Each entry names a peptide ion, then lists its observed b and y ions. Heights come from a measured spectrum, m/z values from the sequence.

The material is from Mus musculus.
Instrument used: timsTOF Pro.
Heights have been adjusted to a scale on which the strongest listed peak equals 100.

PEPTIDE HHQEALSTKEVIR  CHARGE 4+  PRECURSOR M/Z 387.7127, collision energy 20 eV
358.677	71	b6^2
387.271	25	y3
403.184	27	b3
416.748	53	y7^2
473.290	55	y8^2
508.809	78	y9^2
516.314	100	y4
532.226	17	b4
573.330	16	y10^2
603.263	16	b5
644.409	40	y5
716.347	42	b6
745.457	14	y6
803.379	17	b7
832.489	29	y7

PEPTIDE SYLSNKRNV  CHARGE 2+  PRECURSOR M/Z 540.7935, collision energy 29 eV
364.187	36	b3
388.230	35	y3
451.219	54	b4
516.325	27	y4
630.368	44	y5
717.400	100	y6
830.484	90	y7
849.458	16	b7

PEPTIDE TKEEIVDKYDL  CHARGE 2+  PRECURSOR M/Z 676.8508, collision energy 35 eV
359.193	32	b3
410.192	62	y3
488.235	100	b4
538.287	73	y4
601.319	78	b5
653.314	74	y5
700.388	11	b6
752.383	56	y6
815.415	56	b7
865.467	99	y7
943.509	61	b8
994.509	11	y8